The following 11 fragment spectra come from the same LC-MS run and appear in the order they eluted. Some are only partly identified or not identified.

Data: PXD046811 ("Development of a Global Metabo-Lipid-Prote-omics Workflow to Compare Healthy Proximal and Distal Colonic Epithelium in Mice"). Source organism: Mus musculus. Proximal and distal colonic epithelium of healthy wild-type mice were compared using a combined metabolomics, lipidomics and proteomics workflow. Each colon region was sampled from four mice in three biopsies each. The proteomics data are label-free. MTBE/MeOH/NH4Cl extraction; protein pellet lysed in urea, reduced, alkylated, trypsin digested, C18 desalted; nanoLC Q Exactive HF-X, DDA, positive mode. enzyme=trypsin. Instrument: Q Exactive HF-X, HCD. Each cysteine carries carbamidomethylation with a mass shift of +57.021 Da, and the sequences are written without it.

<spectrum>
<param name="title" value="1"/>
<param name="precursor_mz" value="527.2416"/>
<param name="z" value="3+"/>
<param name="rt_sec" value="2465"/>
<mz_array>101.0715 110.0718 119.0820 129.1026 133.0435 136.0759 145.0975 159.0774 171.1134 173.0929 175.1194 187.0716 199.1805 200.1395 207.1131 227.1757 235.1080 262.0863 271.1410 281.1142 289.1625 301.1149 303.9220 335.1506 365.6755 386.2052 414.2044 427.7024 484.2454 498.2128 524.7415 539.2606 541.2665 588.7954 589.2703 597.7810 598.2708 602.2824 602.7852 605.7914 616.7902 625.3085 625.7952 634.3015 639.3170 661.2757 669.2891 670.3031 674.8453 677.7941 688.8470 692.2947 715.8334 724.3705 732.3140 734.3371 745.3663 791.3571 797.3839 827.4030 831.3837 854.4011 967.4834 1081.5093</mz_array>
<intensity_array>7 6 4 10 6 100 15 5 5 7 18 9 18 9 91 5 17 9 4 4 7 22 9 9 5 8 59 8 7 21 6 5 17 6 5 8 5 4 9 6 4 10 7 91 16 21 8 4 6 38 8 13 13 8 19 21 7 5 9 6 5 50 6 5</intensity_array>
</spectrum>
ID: unknown

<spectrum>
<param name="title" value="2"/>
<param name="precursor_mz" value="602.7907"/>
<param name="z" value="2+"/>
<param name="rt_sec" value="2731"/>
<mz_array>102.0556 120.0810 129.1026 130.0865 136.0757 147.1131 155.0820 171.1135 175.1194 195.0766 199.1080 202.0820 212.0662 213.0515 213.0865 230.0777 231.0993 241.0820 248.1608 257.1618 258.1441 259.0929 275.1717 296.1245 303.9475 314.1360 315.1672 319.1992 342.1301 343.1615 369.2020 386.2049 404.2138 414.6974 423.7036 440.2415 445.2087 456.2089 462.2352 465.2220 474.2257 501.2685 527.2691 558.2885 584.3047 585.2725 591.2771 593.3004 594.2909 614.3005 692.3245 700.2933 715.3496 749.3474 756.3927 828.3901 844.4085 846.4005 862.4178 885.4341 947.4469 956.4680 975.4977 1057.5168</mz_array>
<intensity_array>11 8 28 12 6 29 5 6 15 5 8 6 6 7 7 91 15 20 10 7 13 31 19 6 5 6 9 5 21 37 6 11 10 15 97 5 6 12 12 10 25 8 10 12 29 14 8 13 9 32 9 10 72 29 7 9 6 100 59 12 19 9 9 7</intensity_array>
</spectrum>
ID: N(+0.98)NLFTSSAGHR 60%; alternatively NN(+0.98)LFTSSAGHR 40%
Same sequence; the site is what is uncertain.
Peak labels (top candidate): 175.1194: y1 | 369.2020: y3 | 440.2415: y4 | 527.2691: y5 | 614.3005: y6 | 715.3496: y7 | 862.4178: y8 | 975.4977: y9 | 230.0777: b2 | 343.1615: b3 | 591.2771: b5 | 844.4085: y8-H2O | 212.0662: b2-H2O | 213.0515: b2-NH3 | 202.0820: a2 | 315.1672: a3 | 120.0810: imm. F

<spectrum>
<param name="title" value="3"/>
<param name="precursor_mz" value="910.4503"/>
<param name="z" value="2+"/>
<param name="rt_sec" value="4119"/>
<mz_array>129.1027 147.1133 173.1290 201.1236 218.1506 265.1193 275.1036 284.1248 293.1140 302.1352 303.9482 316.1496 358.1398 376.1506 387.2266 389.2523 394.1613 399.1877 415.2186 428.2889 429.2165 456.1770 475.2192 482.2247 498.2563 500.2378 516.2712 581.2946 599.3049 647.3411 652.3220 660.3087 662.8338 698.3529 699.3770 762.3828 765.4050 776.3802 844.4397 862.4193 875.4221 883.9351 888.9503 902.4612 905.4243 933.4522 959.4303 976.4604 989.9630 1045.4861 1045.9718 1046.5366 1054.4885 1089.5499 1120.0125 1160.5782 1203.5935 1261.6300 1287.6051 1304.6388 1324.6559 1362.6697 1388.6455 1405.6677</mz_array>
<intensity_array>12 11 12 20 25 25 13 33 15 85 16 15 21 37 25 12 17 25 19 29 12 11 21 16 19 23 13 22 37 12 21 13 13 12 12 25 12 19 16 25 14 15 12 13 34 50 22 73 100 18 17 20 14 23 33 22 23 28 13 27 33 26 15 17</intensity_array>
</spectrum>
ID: VSDLTTNLAEEEEK(+43.01)AK 90%
Peak labels: 147.1133: y1 | 218.1506: y2 | 389.2523: y3 | 647.3411: y5 | 776.3802: y6 | 905.4243: y7 | 976.4604: y8 | 1089.5499: y9 | 1203.5935: y10 | 1304.6388: y11 | 302.1352: b3 | 415.2186: b4 | 516.2712: b5 | 844.4397: b8 | 129.1027: y1-H2O | 201.1236: y2-NH3 | 959.4303: y8-NH3 | 1287.6051: y11-NH3 | 1388.6455: y12-NH3 | 284.1248: b3-H2O | 498.2563: b5-H2O | 599.3049: b6-H2O | 387.2266: a4 | 316.1496: int. SDL

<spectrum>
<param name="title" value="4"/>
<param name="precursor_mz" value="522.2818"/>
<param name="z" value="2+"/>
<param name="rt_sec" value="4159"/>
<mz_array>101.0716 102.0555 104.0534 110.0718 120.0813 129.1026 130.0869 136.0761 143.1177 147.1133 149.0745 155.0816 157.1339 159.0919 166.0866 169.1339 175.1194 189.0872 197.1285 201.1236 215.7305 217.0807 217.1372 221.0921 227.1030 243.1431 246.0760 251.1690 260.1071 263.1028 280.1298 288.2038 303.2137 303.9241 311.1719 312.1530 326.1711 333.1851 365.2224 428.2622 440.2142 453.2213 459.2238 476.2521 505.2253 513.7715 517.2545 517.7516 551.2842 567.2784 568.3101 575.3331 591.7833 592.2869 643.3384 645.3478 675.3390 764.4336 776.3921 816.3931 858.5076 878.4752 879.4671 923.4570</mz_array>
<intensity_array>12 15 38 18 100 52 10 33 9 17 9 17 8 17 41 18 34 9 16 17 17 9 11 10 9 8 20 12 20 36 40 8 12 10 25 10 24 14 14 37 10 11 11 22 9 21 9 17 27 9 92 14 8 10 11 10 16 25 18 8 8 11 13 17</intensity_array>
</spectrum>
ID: KNPEVPVNF 98%
Peak labels: 166.0866: y1 | 280.1298: y2 | 476.2521: y4 | 243.1431: b2 | 568.3101: b5 | 333.1851: b6++ | 764.4336: b7 | 878.4752: b8 | 263.1028: y2-NH3 | 459.2238: y4-NH3 | 551.2842: b5-NH3 | 513.7715: parent-NH3++ | 311.1719: int. PVN | 326.1711: int. PEV | 440.2142: int. NPEV | 102.0555: imm. E | 120.0813: imm. F

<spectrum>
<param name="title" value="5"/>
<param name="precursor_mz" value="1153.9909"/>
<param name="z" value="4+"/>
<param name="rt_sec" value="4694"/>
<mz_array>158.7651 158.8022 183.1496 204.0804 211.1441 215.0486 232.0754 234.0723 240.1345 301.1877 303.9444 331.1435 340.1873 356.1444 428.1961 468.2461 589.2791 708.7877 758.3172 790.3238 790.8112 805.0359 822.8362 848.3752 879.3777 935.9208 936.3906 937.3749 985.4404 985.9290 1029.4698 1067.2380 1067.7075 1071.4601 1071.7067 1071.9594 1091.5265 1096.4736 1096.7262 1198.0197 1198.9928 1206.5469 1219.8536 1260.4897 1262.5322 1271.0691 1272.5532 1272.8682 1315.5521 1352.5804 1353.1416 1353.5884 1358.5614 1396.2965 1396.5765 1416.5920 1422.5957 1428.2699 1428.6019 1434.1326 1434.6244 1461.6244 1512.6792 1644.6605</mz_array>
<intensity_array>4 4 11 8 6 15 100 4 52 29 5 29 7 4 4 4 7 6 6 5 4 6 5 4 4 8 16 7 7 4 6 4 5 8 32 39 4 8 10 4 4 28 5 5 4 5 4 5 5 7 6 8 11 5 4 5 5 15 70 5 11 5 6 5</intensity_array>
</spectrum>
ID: ACVPIEQCGCYHN(+0.98)GVYYEPEESVLIENCQQHCVCQPGK 85%
Peak labels: 301.1877: y3 | 589.2791: y5 | 848.3752: y7 | 985.4404: y8 | 758.3172: y12++ | 1644.6605: y13 | 822.8362: y13++ | 879.3777: y14++ | 935.9208: y15++ | 1206.5469: y20++ | 1271.0691: y21++ | 1352.5804: y22++ | 1434.1326: y23++ | 1428.2699: y35+++ | 1071.4601: y35++++ | 232.0754: b2 | 331.1435: b3 | 428.1961: b4 | 1428.6019: b24++ | 1096.4736: y9-NH3 | 1198.0197: y20-NH3++ | 204.0804: a2 | 183.1496: int. PI-CO | 211.1441: int. PI | 340.1873: int. PIE | 356.1444: int. EPE | 468.2461: int. PIEQ | 1071.7067: y35++++ isotope | 1071.9594: y35++++ 2nd isotope | 1434.6244: y23++ isotope

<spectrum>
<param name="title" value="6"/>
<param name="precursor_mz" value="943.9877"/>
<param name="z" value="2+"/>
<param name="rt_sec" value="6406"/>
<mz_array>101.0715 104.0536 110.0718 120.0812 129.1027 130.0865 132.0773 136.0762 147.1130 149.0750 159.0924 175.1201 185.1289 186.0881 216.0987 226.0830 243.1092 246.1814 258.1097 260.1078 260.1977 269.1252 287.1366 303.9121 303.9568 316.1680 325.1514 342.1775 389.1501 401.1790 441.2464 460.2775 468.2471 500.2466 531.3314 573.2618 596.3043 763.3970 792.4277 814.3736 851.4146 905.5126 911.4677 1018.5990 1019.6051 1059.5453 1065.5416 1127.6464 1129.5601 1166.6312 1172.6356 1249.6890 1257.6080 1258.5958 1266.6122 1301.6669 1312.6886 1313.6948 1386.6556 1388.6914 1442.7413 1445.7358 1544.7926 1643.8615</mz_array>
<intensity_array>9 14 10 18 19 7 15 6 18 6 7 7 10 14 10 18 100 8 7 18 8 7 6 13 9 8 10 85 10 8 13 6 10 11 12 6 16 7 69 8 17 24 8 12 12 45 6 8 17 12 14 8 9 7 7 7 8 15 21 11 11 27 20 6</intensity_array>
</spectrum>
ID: NQVVGSELPMNWWVVK via the M+1 peak 99%
Peak labels: 147.1130: y1 | 246.1814: y2 | 531.3314: y4 | 1059.5453: y8 | 1172.6356: y9 | 1301.6669: y10 | 1445.7358: y12 | 1544.7926: y13 | 1643.8615: y14 | 243.1092: b2 | 342.1775: b3 | 441.2464: b4 | 129.1027: y1-H2O | 130.0865: y1-NH3 | 226.0830: b2-NH3 | 325.1514: b3-NH3 | 814.3736: int. PMNWWV | 101.0715: imm. Q | 104.0536: imm. M | 159.0924: imm. W

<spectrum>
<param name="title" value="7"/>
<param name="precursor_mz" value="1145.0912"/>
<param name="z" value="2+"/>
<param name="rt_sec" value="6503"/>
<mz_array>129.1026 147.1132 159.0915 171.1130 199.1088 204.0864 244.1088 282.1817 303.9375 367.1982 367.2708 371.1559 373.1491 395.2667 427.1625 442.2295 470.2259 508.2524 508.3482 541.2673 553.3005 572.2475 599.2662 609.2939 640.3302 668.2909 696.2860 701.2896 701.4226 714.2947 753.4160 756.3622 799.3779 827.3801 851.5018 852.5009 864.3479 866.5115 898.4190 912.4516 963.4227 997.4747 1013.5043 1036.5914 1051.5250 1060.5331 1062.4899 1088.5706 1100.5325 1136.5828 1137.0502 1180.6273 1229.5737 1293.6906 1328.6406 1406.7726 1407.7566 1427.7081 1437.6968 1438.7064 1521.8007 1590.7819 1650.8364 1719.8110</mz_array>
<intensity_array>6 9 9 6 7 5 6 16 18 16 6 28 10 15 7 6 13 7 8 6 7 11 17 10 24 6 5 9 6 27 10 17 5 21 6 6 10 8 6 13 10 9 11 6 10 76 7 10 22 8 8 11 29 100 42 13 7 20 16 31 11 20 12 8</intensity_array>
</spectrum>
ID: IPALLN(+0.98)TQPMLQLEYTATDR 20%; alternatively IPALLNTQPMLQ(+0.98)LEYTATDR 10%
Same sequence; the site is what is uncertain.
Peak labels (top candidate): 1437.6968: y12 | 1088.5706: y19++ | 282.1817: b3 | 395.2667: b4 | 508.3482: b5 | 367.2708: a4 | 1136.5828: parent-NH3++

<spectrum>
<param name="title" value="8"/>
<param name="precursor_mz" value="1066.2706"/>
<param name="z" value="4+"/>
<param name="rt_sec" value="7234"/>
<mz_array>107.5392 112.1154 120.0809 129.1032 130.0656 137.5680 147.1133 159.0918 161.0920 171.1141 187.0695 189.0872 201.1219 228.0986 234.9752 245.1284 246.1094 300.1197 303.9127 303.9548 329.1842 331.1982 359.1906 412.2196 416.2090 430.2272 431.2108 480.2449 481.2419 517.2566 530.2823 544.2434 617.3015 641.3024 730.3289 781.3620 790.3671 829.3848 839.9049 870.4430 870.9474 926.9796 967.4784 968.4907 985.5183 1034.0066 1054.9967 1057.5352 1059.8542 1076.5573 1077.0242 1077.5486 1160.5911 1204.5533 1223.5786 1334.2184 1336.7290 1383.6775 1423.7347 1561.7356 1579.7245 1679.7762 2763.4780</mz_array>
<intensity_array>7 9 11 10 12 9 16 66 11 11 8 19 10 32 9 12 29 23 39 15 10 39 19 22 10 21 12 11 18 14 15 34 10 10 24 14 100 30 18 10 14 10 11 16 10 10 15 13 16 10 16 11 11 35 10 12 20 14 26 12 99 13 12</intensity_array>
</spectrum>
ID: TSGLASPQLVFSHWEVIPSDPFWVPTTEEEYLHFGEK via the M+2 peak 85%
Peak labels: 147.1133: y1 | 480.2449: y4 | 617.3015: y5 | 1579.7245: y13 | 790.3671: y13++ | 839.9049: y14++ | 1054.9967: y17++ | 1204.5533: y20++ | 189.0872: b2 | 246.1094: b3 | 359.1906: b4 | 430.2272: b5 | 517.2566: b6 | 870.4430: b16++ | 926.9796: b17++ | 1076.5573: b20++ | 129.1032: y1-H2O | 130.0656: y2-NH3++ | 1561.7356: y13-H2O | 781.3620: y13-H2O++ | 228.0986: b3-H2O | 412.2196: b5-H2O | 161.0920: a2 | 331.1982: a4 | 171.1141: int. GL | 187.0695: int. GE | 245.1284: int. PF | 300.1197: int. PSD | 329.1842: int. SGLA | 544.2434: int. PSDPF | 120.0809: imm. F | 159.0918: imm. W | 870.9474: b16++ isotope

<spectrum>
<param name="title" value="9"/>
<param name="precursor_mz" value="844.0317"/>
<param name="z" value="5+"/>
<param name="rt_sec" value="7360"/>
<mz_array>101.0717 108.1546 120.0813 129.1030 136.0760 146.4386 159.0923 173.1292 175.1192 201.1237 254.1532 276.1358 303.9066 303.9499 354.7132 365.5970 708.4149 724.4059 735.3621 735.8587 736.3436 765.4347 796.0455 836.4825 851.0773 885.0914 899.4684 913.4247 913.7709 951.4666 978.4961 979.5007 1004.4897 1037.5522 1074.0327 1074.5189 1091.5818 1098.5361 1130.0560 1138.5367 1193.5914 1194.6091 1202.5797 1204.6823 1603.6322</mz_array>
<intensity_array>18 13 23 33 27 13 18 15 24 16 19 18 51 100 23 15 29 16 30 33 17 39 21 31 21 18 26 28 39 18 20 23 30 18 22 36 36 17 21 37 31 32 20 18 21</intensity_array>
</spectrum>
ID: KYSVWIGGSILASLSTFQQM(+15.99)WISKQEYDEGGPSIVHR via the M+2 peak 85%
Peak labels: 175.1192: y1 | 708.4149: y6 | 354.7132: y6++ | 765.4347: y7 | 1074.5189: y18++ | 1138.5367: y19++ | 1202.5797: y20++ | 851.0773: y21+++ | 913.7709: y23+++ | 951.4666: y24+++ | 978.4961: b9 | 1091.5818: b10 | 1204.6823: b11 | 254.1532: y4-NH3++ | 1193.5914: y20-H2O++ | 101.0717: imm. Q | 120.0813: imm. F | 136.0760: imm. Y | 159.0923: imm. W | 979.5007: b9 isotope

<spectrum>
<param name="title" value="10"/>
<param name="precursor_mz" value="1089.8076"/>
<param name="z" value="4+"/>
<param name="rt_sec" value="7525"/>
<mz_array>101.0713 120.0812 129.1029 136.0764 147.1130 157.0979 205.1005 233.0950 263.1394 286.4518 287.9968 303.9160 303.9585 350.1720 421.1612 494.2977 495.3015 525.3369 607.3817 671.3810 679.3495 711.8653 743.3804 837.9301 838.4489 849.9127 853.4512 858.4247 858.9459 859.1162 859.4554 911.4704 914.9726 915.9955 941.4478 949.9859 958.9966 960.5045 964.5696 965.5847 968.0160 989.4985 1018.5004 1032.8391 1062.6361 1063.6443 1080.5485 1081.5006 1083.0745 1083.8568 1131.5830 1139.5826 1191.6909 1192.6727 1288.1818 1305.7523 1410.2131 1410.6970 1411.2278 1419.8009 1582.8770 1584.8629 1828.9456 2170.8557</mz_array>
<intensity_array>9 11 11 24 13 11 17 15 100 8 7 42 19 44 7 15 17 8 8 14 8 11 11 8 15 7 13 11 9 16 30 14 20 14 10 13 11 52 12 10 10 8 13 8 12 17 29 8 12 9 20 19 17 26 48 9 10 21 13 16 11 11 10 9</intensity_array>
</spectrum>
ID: LLQQMEQFIQYLDEPTVNTQIFPHVTHGFLDTNPAIR via the M+2 peak 90%
Peak labels: 671.3810: y6 | 837.9301: y15++ | 911.4704: y16++ | 968.0160: y17++ | 1139.5826: y20++ | 1288.1818: y23++ | 859.1162: y23+++ | 1410.2131: y25++ | 743.3804: b6 | 1018.5004: b8 | 1131.5830: b9 | 711.8653: y13-H2O++ | 958.9966: y17-H2O++ | 101.0713: imm. Q | 120.0812: imm. F | 136.0764: imm. Y | 859.4554: y23+++ isotope

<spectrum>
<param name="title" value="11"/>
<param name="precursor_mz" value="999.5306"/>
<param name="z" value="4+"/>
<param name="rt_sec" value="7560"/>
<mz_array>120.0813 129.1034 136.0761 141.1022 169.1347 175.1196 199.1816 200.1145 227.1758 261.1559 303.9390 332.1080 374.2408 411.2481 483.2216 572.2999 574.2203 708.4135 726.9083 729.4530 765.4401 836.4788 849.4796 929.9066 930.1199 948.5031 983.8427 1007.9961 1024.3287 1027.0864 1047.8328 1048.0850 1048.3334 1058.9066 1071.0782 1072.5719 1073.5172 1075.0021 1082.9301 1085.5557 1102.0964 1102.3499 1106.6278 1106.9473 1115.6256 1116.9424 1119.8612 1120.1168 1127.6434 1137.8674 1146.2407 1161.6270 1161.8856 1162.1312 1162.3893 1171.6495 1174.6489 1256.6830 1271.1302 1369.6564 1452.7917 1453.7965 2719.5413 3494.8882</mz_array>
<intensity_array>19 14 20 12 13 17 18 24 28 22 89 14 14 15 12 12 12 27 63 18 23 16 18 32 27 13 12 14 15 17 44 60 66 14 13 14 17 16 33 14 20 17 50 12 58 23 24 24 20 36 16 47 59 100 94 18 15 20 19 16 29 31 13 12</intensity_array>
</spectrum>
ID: ESDIM(+15.99)TTNGVIHVVDKLLYPADIPVGNDQLLELLNK via the M+2 peak 45%; alternatively ESDIM(+15.99)TTN(+0.98)GVIHVVDKLLYPADIPVGNDQLLELLNK via the M+1 peak 10%; alternatively ESDIMTTNGVIHVVDKLLYP(+15.99)ADIPVGNDQLLELLNK via the M+2 peak 5%
Peak labels (top candidate): 261.1559: y2 | 374.2408: y3 | 729.4530: y6 | 1256.6830: y11 | 1452.7917: y13 | 726.9083: y13++ | 332.1080: b3 | 1271.1302: b23++ | 129.1034: y1-H2O | 1174.6489: y21-H2O++ | 574.2203: b5-H2O | 136.0761: imm. Y | 1453.7965: y13 isotope